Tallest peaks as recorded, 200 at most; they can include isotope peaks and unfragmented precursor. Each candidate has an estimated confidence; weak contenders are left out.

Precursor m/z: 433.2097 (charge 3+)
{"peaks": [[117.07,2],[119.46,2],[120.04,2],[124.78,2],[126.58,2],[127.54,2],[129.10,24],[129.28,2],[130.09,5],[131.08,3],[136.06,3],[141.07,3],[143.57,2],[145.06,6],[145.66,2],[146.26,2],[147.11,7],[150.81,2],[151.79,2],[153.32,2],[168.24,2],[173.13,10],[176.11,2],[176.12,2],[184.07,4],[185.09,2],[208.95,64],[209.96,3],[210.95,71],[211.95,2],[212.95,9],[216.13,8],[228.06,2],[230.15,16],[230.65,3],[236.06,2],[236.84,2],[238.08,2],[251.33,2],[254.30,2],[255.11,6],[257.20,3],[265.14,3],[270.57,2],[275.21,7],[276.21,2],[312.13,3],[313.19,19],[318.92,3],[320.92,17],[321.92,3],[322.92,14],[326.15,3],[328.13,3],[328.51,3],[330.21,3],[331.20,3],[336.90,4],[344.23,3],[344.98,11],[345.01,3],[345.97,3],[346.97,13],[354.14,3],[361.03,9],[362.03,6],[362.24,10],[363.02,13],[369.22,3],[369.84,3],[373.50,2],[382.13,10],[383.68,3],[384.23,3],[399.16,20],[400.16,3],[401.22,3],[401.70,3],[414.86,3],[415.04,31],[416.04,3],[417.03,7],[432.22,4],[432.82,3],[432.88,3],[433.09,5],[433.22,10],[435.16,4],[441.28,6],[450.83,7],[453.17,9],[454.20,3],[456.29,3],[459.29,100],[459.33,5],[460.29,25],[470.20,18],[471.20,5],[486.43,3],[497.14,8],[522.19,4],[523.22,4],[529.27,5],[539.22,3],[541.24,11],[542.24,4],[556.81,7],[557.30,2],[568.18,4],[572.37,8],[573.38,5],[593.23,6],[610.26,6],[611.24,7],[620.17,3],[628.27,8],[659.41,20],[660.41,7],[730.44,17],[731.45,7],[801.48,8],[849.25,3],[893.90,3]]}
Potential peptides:
1. SGS(ph)NAAASLPSKK: 0.95
Precursor error: -0.2 ppm | Neutral mass: 1296.607 Da | Order not fixed by the main ion series: S1-G2, S3-A5
Assigned peaks: 147.11 [y1 +K] | 275.21 [y2 +K] | 362.24 [y3 +S] | 459.29 [y4 +P] | 230.15 [y4(2+)] | 572.37 [y5 +L] | 659.41 [y6 +S] | 330.21 [y6(2+)] | 730.44 [y7 +A] | 801.48 [y8 +A] | 145.06 [b2 +SG] | 497.14 [b5 +S(ph)NA] | 568.18 [b6 +A] | 129.10 [y1-H2O] | 130.09 [y1-NH3] | 257.20 [y2-H2O] | 344.23 [y3-H2O] | 441.28 [y4-H2O] | 556.81 [y12-H3PO4(2+)] | 328.13 [b4-H3PO4] | 399.16 [b5-H3PO4] | 470.20 [b6-H3PO4] | 541.24 [b7-H3PO4] | 628.27 [b8-H3PO4] | 117.07 [a2] | 313.19 [int. PSK] | 230.65 [y4(2+) M+1] | 276.21 [y2 M+1] | 400.16 [b5-H3PO4 M+1] | 460.29 [y4 M+1] | 471.20 [b6-H3PO4 M+1] | 542.24 [b7-H3PO4 M+1] | 557.30 [y12-H3PO4(2+) M+1] | 573.38 [y5 M+1] | 660.41 [y6 M+1] | 731.45 [y7 M+1]

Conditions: The study covers Saccharomyces cerevisiae and Homo sapiens. Experimental condition: extract: phosphopeptides (Fe(III)-IMAC enrichment). Mass spectrometer used: Orbitrap Fusion Lumos.